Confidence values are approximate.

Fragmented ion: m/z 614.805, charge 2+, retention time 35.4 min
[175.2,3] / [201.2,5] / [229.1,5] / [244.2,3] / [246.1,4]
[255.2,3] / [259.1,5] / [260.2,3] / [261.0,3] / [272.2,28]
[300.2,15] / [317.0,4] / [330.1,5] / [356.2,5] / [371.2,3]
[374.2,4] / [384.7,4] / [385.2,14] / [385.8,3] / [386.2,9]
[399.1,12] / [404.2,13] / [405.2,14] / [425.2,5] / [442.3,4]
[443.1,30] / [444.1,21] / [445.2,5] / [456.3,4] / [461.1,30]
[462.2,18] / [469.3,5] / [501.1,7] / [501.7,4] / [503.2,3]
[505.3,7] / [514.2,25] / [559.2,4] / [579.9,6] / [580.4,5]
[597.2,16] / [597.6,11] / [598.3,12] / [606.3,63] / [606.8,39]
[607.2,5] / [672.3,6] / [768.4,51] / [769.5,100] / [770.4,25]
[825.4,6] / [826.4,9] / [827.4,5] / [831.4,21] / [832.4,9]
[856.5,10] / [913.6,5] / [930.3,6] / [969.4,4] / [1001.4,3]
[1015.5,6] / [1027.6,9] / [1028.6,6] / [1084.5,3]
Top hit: AMGGGSPPAVSAAR
Conf.: 99%
Modifications: none | Chemical formula: C50H85N17O17S | Theoretical neutral mass: 1227.6030 Da | Intensity explained: 32% | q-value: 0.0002 | Protein match: tRNA-binding domain-containing protein (AB1Y20_002728, A0AB34J9X1) | Residues: 160-173 | Species: Prymnesium parvum | Neutral mass: 1227.595 Da
Peak identities: 246.1 (y2 +AR), 404.2 (y4 +SA), 503.2 (y5 +V), 768.4 (y8 +PPA), 385.2 (y8²⁺), 969.4 (y11 +GGS), 514.2 (y12²⁺ +G), 374.2 (b5), 461.1 (b6 +S), 825.4 (b10), 229.1 (y2-NH3), 300.2 (y3-NH3), 356.2 (b5-H2O), 443.1 (b6-H2O), 606.8 (parent-NH3²⁺)

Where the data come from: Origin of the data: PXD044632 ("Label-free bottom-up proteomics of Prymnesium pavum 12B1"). The material is from Prymnesium parvum. Recorded for this sample: strain: 12B1; material: lyophilized cell pellet; extract: tryptic peptides (urea/SDS lysate). The digestion used trypsin. Spectra were recorded on Orbitrap Fusion using CID fragmentation. Expect fragment mass errors of up to 0.5 m/z.